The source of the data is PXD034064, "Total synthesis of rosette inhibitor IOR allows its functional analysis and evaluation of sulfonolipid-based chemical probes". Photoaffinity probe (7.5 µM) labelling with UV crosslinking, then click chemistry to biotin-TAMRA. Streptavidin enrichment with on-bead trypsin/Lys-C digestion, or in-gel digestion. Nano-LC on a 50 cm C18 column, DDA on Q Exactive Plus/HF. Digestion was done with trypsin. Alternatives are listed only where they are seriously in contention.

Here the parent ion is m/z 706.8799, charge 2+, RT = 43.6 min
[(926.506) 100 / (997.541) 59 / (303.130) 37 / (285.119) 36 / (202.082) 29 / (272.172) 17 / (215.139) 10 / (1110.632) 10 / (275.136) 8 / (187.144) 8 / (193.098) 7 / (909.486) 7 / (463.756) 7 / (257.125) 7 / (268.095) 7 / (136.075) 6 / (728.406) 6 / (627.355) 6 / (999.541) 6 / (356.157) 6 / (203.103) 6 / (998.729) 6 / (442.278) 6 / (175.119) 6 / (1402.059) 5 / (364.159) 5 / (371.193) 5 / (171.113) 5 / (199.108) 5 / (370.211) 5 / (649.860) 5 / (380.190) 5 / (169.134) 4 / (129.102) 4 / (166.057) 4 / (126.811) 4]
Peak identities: 175.119 (y1); 272.172 (y2); 442.278 (y4); 627.355 (y6); 728.406 (y7); 926.506 (y9); 463.756 (y9++); 997.541 (y10); 1110.632 (y11); 202.082 (b2); 303.130 (b3); 909.486 (y9-NH3); 285.119 (b3-H2O); 275.136 (a3); 171.113 (internal GI); 187.144 (internal TI-CO); 199.108 (internal PT); 203.103 (internal TT); 215.139 (internal TI); 371.193 (internal APTT)
Proposed sequence: SNTIAPTTGQGIPR
Est. probability: 99%
Modified residues: none | Calculated mass: 1411.7419 Da | Precursor error: +2.3 ppm | Backbone bonds with an ion: 9 of 13